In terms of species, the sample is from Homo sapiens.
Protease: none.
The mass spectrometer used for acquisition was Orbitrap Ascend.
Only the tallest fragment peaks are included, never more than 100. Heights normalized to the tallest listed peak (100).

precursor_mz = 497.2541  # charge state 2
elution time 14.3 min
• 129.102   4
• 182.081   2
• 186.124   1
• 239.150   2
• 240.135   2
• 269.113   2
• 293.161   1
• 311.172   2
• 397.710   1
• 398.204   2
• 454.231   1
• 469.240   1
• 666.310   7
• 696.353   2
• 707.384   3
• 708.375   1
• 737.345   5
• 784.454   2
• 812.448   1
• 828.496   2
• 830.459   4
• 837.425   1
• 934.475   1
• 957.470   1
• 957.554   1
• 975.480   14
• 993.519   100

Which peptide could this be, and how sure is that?
QKAPDGKSY, 0.99

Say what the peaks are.
y1 = 182.081 | b2-H2O = 239.150 | b2-NH3 = 240.135 | y2 = 269.113 | b3-NH3 = 311.172 | b8-H2O^2 = 397.710 | b8-NH3^2 = 398.204 | y4 = 454.231 | y6 = 666.310 | b7-H2O = 707.384 | y7 = 737.345

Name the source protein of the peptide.
NmrA-like family domain-containing protein 1 (NMRAL1, Q9HBL8), residues 166 to 174.